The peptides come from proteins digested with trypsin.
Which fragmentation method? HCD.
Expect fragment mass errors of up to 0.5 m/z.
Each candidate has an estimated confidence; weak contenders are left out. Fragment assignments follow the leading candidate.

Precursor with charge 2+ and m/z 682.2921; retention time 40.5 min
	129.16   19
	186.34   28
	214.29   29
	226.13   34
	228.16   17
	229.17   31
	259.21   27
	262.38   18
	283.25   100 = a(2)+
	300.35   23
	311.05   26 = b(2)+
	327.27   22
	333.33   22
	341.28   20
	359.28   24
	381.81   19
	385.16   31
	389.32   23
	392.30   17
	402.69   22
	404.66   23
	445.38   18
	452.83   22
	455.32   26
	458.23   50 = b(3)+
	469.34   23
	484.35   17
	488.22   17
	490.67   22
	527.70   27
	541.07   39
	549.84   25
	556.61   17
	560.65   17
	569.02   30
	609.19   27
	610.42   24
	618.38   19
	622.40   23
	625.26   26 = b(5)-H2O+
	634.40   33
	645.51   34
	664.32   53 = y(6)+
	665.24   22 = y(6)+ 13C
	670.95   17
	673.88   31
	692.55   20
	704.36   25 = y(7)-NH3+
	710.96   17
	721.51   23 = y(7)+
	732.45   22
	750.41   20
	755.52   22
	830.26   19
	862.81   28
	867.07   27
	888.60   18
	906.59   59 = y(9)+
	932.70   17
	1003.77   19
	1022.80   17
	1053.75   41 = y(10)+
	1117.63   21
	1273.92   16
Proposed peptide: M(+15.99)YFGQGGGM(+15.99)EVR [very strong, 98%]
Chemical formula: C57H86N16O19S2
Calculated monoisotopic mass: 1362.5697 Da
Precursor error: -0.0 ppm
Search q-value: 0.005
Protein: Oxidoreductase, putative (DR_1399, Q9RUI7)
Precursor neutral mass: 1362.570 Da